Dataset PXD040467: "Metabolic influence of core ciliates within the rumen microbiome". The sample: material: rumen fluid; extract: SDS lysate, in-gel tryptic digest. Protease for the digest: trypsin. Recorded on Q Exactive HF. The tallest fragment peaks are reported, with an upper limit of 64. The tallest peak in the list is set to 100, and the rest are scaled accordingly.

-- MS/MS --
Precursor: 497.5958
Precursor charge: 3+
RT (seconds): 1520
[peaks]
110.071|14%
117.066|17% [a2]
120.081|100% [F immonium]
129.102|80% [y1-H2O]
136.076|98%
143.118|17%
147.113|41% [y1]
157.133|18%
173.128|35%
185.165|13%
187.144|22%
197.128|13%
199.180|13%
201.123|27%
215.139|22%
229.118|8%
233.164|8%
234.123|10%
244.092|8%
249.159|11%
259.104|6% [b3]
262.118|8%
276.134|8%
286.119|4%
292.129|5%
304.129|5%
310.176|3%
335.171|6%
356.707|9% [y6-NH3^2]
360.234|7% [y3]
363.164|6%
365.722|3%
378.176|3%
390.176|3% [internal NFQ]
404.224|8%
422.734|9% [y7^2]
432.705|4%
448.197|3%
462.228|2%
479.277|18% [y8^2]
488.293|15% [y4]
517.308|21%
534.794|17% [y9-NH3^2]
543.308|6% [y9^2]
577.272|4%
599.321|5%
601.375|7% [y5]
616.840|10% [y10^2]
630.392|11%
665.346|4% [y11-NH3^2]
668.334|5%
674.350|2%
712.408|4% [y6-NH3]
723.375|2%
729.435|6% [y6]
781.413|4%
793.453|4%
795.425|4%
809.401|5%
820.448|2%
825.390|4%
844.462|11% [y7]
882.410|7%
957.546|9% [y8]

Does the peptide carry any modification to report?
No.

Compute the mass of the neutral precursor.
Subtract 1.00728 from the m/z and multiply the result by 3: 1489.766 Da.

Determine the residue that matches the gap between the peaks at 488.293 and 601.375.
Measured gap 113.082 versus residue mass 113.084: a match to leucine or isoleucine (L/I).

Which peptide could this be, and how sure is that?
GSNFQLDQLQGRK
Assignment confidence: very high
Could also be: nothing close

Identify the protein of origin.
Lactotransferrin (LTF, P24627), residues 120 to 132 (not unique: other genes encoding it, 6).

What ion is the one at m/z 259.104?
m/z 259.104 = b3; the first 3 residues (GSN), charge 1+.

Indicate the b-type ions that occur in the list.
b3.